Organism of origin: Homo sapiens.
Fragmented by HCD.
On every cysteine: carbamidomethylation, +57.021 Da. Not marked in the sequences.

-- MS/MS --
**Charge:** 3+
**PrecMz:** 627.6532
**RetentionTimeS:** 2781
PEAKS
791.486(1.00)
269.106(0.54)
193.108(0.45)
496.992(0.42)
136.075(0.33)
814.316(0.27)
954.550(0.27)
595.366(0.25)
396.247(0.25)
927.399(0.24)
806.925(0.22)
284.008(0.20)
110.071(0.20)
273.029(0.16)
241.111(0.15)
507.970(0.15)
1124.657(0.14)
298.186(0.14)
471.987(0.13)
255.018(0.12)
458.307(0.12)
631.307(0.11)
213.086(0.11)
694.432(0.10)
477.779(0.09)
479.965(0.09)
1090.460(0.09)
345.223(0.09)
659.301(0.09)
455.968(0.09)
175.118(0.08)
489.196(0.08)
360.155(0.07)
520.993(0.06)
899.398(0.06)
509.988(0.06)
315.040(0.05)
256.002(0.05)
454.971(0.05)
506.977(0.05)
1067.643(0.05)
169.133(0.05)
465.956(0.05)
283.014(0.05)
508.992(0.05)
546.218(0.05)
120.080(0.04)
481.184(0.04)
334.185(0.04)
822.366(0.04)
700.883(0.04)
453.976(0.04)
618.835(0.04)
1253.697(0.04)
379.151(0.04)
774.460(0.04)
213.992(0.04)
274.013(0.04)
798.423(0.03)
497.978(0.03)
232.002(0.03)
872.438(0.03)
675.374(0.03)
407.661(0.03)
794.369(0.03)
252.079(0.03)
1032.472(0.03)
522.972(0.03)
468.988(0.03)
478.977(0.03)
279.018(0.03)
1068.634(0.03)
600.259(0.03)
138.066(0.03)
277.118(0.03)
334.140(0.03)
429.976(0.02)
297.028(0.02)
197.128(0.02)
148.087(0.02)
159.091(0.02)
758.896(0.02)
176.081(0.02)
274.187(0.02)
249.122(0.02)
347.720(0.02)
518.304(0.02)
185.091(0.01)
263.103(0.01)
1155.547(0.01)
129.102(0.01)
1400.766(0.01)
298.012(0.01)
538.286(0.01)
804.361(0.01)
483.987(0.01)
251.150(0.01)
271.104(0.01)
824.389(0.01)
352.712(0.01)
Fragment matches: 110.071 [H immonium]; 120.080 [F immonium]; 136.075 [Y immonium]; 169.133 [internal-PV-CO]; 175.118 [y1]; 185.091 [internal-PD-CO]; 197.128 [internal-PV]; 213.086 [internal-PD]; 241.111 [a2]; 249.122 [internal-FE-CO]; 251.150 [internal-HL]; 263.103 [internal-DF]; 269.106 [b2]; 274.187 [y2]; 277.118 [internal-FE]; 298.186 [y5++]; 334.140 [internal-FEG]; 334.185 [internal-PVH]; 345.223 [y3]; 347.720 [y6++]; 360.155 [internal-PDF]; 379.151 [b6++]; 396.247 [y7++]; 407.661 [b7++]; 458.307 [y4]; 477.779 [y8++]; 481.184 [b4]; 489.196 [internal-PDFE]; 518.304 [internal-PVHLA]; 538.286 [y14+++]; 546.218 [internal-PDFEG]; 595.366 [y5]; 618.835 [y11-NH3++]; 659.301 [internal-PDFEGL]; 694.432 [y6]; 700.883 [y12++]; 774.460 [y7-NH3]; 791.486 [y7]; 806.925 [y14++]; 814.316 [b7]; 872.438 [y15++]; 927.399 [b8]; 954.550 [y8]; 1090.460 [b9]; 1124.657 [y10]; 1253.697 [y11]; 1400.766 [y12]
Call: HMPDFEGLYPVHLAVR
Match probability: 99%
Mods: none; Molecular formula: C87H129N23O22S; Monoisotopic mass: 1879.9403 Da; Mass error: -1.4 ppm; Intensity explained: 63%; Cleavages seen: 14 of 15; Source protein: Nuclear factor NF-kappa-B p100 subunit (NFKB2, Q00653); Position in protein: 594-609; Measured neutral mass: 1879.938 Da; Order not shown by the fragments: P3-D4